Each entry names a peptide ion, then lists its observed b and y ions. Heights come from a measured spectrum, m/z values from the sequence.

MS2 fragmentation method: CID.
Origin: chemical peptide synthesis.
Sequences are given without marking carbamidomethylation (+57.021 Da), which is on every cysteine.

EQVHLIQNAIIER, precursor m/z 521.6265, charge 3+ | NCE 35
175.119 40 y1
209.126 20 y3++
258.108 20 b2
265.668 70 y4++
301.187 10 y5++
304.162 130 y2
357.177 20 b3
358.208 30 y6++
360.706 20 b6++
417.246 999 y3
422.238 120 y7++
424.735 130 b7++
478.780 80 y8++
481.756 100 b8++
494.236 80 b4
517.275 10 b9++
530.330 869 y4
573.817 190 b10++
601.367 100 y5
603.851 20 y10++
607.320 10 b5
630.359 70 b11++
653.385 50 y11++
694.880 20 b12++
715.410 180 y6
717.415 30 y12++
720.404 40 b6
843.468 60 y7
848.462 20 b7
1033.542 50 b9

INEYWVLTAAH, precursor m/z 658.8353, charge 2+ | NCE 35
227.114 72 y2
228.134 174 b2
298.151 145 y3
306.179 29 y6++
357.177 232 b3
399.199 521 y4
480.751 29 y8++
512.283 709 y5
520.240 333 b4
545.272 116 y9++
602.293 174 y10++
611.351 796 y6
706.320 304 b5
797.430 999 y7
805.388 507 b6
918.472 391 b7
960.494 594 y8
1019.520 101 b8
1089.536 565 y9
1090.557 275 b9
1161.594 43 b10
1203.579 87 y10

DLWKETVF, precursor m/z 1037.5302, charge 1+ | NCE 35
415.198 50 b3
543.293 40 b4
623.340 50 y5
672.335 190 b5
773.383 180 b6
809.419 60 y6
872.451 999 b7
922.503 40 y7

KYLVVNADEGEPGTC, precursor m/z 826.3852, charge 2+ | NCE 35
280.096 30 y2
405.250 20 b3
434.170 699 y4
504.318 80 b4
603.386 140 b5
620.234 20 y6
717.429 40 b6
737.365 90 b14++
749.277 30 y7
788.466 80 b7
864.304 50 y8
903.493 60 b8
935.341 40 y9
1032.536 90 b9
1049.384 130 y10
1089.557 30 b10
1148.452 100 y11
1218.600 999 b11
1247.521 30 y12
1360.605 10 y13
1372.674 20 b13
1473.722 60 b14

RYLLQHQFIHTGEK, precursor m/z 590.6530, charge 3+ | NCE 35
276.155 30 y2
286.145 10 y5++
333.177 60 y3
337.703 10 b5++
406.232 260 b6++
416.222 80 y7++
433.256 70 b3
434.225 190 y4
470.262 999 b7++
480.251 110 y8++
543.796 390 b8++
546.340 190 b4
548.780 290 y9++
571.283 240 y5
600.338 100 b9++
669.352 250 y11++
674.398 629 b5
684.367 250 y6
719.391 50 b11++
725.894 20 y12++
747.902 80 b12++
807.425 60 y13++
811.457 360 b6
812.423 649 b13++
831.436 569 y7
939.516 20 b7
959.495 180 y8
1086.584 10 b8
1096.553 40 y9
1199.668 50 b9

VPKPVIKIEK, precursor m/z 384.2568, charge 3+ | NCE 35
147.113 46 y1
197.128 46 b2
259.171 23 y4++
261.176 46 b5++
276.155 23 y2
315.713 11 y5++
317.718 11 b6++
325.223 11 b3
389.239 34 y3
413.773 115 y7++
438.307 23 b8++
477.821 207 y8++
502.829 103 b9++
517.334 172 y4
521.345 23 b5
526.347 999 y9++
630.419 11 y5
634.429 34 b6
826.540 276 y7

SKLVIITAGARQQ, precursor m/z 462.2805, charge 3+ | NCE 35
147.076 20 y1
216.134 50 b2
251.640 10 y4++
271.189 10 b5++
275.135 30 y2
280.151 90 y5++
315.670 260 y6++
327.731 40 b6++
366.193 330 y7++
378.255 150 b7++
413.773 370 b8++
422.735 70 y8++
428.287 80 b4
431.236 120 y3
442.284 260 b9++
477.803 50 b10++
479.277 50 y9++
502.273 210 y4
541.371 100 b5
555.853 230 b11++
559.295 999 y5
619.883 180 b12++
630.332 150 y6
654.455 180 b6
731.379 60 y7
755.503 120 b7
826.540 50 b8

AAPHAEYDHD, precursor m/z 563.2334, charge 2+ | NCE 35
271.104 20 y2
377.193 30 b4
443.670 50 y7++
448.230 90 b5
492.196 999 y8++
496.715 100 b9++
527.715 20 y9++
549.194 30 y4
577.273 20 b6
678.237 40 y5
749.274 120 y6
855.363 30 b8
886.333 40 y7
983.385 40 y8

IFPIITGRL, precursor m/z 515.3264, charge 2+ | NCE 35
261.160 100 b2
288.203 10 y2
345.224 40 y3
358.213 50 b3
385.250 999 y7++
446.272 50 y4
449.779 160 b8++
458.784 80 y8++
471.297 50 b4
559.356 200 y5
584.381 30 b5
672.440 150 y6
685.428 30 b6
769.493 390 y7
898.551 20 b8

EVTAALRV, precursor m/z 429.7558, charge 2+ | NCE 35
229.118 180 b2
229.658 30 y4++
265.176 10 y5++
274.187 589 y2
315.700 460 y6++
330.166 100 b3
365.235 250 y7++
371.216 200 b7++
387.271 809 y3
401.203 340 b4
458.309 999 y4
472.240 40 b5
529.346 270 y5
585.324 40 b6
630.393 470 y6
741.425 90 b7